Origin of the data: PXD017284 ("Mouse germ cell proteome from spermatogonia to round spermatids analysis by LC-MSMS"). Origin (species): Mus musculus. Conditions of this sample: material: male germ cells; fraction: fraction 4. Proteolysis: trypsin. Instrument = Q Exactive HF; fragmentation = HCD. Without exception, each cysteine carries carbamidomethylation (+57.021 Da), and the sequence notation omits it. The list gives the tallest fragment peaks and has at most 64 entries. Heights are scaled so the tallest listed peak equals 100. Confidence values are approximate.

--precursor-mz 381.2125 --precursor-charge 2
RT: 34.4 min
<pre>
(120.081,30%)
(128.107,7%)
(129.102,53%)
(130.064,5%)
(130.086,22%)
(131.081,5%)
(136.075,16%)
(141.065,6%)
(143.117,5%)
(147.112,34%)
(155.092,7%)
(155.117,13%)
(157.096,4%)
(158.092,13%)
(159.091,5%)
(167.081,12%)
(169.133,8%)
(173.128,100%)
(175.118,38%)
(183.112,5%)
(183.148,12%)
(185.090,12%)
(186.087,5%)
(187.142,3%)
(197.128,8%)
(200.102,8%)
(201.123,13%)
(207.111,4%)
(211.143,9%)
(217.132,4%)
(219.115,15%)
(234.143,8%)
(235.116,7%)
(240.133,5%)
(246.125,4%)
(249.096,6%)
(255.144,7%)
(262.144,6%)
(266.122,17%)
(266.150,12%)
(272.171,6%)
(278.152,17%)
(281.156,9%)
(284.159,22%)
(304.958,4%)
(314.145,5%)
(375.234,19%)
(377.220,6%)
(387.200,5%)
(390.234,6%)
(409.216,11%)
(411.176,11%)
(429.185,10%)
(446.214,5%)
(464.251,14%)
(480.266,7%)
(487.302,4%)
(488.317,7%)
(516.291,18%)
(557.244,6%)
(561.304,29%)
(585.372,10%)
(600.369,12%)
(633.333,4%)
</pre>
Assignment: SLPSVMK (confidence 99%)
PTMs: none | Precursor mass error: -6.4 ppm | Matched intensity: 42% | Bonds covered: 5 of 6 | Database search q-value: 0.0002 | Protein: Mpv17-like protein 2 (Mpv17l2, Q8VIK2) | Precursor neutral mass: 760.410 Da | Stretches of unproven order: S1-L2
What each peak is:
<pre>
(120.081,30%) ?
(128.107,7%) ?
(129.102,53%) y1-H2O
(130.064,5%) ?
(130.086,22%) y1-NH3
(131.081,5%) ?
(136.075,16%) ?
(141.065,6%) ?
(143.117,5%) ?
(147.112,34%) y1
(155.092,7%) ?
(155.117,13%) ?
(157.096,4%) ?
(158.092,13%) ?
(159.091,5%) ?
(167.081,12%) ?
(169.133,8%) ?
(173.128,100%) a2
(175.118,38%) ?
(183.112,5%) b2-H2O
(183.148,12%) ?
(185.090,12%) ?
(186.087,5%) ?
(187.142,3%) ?
(197.128,8%) ?
(200.102,8%) ?
(201.123,13%) b2
(207.111,4%) ?
(211.143,9%) ?
(217.132,4%) ?
(219.115,15%) ?
(234.143,8%) ?
(235.116,7%) ?
(240.133,5%) ?
(246.125,4%) ?
(249.096,6%) ?
(255.144,7%) ?
(262.144,6%) ?
(266.122,17%) ?
(266.150,12%) internal PSV-H2O
(272.171,6%) ?
(278.152,17%) y2
(281.156,9%) y5^2
(284.159,22%) internal PSV
(304.958,4%) ?
(314.145,5%) ?
(375.234,19%) ?
(377.220,6%) y3
(387.200,5%) ?
(390.234,6%) ?
(409.216,11%) ?
(411.176,11%) ?
(429.185,10%) ?
(446.214,5%) ?
(464.251,14%) y4
(480.266,7%) ?
(487.302,4%) ?
(488.317,7%) ?
(516.291,18%) ?
(557.244,6%) ?
(561.304,29%) y5
(585.372,10%) ?
(600.369,12%) ?
(633.333,4%) ?
</pre>